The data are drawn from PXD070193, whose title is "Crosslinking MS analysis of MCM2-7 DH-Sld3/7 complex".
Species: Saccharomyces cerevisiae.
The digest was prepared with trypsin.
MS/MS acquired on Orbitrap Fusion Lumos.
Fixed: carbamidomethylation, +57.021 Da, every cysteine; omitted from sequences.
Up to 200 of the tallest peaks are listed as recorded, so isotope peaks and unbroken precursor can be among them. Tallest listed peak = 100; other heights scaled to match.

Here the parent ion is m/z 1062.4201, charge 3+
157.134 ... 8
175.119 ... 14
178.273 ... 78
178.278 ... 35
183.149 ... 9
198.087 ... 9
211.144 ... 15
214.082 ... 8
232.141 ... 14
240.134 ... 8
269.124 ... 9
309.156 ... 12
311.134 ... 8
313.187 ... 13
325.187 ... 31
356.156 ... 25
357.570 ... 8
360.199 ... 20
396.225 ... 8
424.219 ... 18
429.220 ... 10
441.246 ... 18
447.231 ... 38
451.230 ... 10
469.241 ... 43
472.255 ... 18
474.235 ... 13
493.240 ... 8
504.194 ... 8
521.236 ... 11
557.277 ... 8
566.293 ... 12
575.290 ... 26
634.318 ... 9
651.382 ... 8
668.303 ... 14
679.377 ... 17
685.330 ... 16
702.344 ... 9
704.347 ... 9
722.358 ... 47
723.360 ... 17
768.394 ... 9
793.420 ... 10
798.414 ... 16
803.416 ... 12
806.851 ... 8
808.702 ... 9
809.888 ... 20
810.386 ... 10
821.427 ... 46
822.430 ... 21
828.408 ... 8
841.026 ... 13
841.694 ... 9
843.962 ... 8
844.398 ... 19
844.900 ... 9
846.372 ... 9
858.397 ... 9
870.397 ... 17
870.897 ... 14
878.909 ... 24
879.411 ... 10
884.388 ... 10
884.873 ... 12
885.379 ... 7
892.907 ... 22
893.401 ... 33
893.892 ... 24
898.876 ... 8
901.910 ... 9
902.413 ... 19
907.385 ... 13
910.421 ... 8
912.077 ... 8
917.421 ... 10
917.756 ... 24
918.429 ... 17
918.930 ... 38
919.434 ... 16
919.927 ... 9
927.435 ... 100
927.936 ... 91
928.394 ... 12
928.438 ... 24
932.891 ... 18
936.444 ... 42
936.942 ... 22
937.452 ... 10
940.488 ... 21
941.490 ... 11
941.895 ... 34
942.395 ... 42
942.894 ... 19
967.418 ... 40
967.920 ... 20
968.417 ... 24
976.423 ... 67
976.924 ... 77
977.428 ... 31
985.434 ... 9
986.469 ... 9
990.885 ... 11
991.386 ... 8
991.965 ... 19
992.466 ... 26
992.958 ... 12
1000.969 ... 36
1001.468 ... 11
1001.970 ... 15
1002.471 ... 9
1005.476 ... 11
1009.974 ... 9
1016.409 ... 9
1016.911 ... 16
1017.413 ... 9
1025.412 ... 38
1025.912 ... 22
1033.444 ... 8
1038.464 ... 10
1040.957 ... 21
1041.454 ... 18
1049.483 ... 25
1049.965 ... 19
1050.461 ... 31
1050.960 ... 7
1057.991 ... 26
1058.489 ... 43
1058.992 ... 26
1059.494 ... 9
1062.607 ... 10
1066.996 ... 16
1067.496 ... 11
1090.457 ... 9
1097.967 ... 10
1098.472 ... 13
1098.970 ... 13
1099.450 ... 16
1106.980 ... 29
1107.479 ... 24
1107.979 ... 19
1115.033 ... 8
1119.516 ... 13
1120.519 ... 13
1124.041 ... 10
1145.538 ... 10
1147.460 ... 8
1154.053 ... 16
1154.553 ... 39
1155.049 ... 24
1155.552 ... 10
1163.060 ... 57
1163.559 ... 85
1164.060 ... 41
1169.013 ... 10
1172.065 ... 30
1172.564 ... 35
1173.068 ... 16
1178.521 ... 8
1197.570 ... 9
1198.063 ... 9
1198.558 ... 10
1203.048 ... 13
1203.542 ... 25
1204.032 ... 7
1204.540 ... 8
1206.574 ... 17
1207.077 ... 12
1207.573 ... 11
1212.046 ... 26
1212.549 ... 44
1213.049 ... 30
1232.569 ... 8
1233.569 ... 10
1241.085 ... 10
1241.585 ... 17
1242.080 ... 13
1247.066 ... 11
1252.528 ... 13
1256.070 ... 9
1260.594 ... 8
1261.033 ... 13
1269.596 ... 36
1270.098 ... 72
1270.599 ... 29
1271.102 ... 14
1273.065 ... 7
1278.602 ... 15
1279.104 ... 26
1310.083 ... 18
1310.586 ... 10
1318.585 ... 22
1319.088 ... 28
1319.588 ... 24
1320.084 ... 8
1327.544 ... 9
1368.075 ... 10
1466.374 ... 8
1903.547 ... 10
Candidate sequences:
#1 AAIGSS(+79.97)PLNFPS(+79.97)S(+79.97)SQRQNS(+79.97)DVFQSQGR - 0.65
#2 AAIGS(+79.97)SPLNFPS(+79.97)S(+79.97)SQRQNS(+79.97)DVFQSQGR - 0.25
The peaks do not settle the modification site.
Measured neutral mass: 3184.238 Da
Fragment assignments for the first candidate: y1 = 175.119, y2 = 232.141, b4 = 313.187, internal-PLN = 325.187, y3 = 360.199, y4-18 = 429.220, y4 = 447.231, b6-98 = 469.241, internal-PLNF = 472.255, y5-18 = 557.277, b7-98 = 566.293, y5 = 575.290, b8-98 = 679.377, y12-98(2+) = 702.344, y6-18 = 704.347, y6 = 722.358, y6 iso1 = 723.360, b9-98 = 793.420, y7-18 = 803.416, y13-17(2+) = 806.851, y14-98(2+) = 809.888, y14-98(2+) iso1 = 810.386, y7 = 821.427, y7 iso1 = 822.430, b10-98 = 940.488, b10-98 iso1 = 941.490, y9-98 = 1005.476, y17-98(2+) = 1025.412, y17-98(2+) iso1 = 1025.912, b10 = 1038.464, y10-98 = 1119.516, y10-98 iso1 = 1120.519, y21-98(2+) = 1261.033, y11-18 = 1327.544